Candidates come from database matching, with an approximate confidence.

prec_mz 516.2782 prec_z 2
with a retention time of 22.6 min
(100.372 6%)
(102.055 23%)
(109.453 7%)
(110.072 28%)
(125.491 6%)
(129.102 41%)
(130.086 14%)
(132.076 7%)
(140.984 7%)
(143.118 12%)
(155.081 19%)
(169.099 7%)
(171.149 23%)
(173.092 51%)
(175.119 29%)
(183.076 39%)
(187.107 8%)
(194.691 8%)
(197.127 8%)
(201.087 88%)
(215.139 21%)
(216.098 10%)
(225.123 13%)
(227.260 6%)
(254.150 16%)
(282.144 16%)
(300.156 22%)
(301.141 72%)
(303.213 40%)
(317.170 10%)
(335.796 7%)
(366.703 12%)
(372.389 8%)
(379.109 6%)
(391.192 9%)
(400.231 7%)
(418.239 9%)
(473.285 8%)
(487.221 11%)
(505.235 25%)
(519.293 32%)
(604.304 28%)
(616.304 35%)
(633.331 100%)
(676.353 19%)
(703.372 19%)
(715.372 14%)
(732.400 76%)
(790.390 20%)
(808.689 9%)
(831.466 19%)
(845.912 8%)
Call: EAVVNTDRK
Est. probability: 0.99
Calculated mass: 1030.5407 Da
Precursor mass error: +1.1 ppm
Intensity explained: 58%
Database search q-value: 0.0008
Precursor neutral mass: 1030.542 Da
Residues the ladder does not order: E1-A2, R8-K9
Labelled peaks: [(102.055, "a1"), (129.102, "y1-H2O"), (130.086, "y1-NH3"), (173.092, "a2"), (183.076, "b2-H2O"), (201.087, "b2"), (216.098, "NT internal"), (282.144, "b3-H2O"), (300.156, "b3"), (303.213, "y2"), (317.170, "y5++"), (366.703, "y6++"), (400.231, "y3-H2O"), (418.239, "y3"), (519.293, "y4"), (616.304, "y5-NH3"), (633.331, "y5"), (715.372, "y6-NH3"), (732.400, "y6"), (831.466, "y7")]

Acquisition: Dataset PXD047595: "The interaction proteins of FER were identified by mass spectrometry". Organism(s): Arabidopsis thaliana. The proteins had been digested by trypsin. Precursors were fragmented using HCD; instrument: Q Exactive Plus.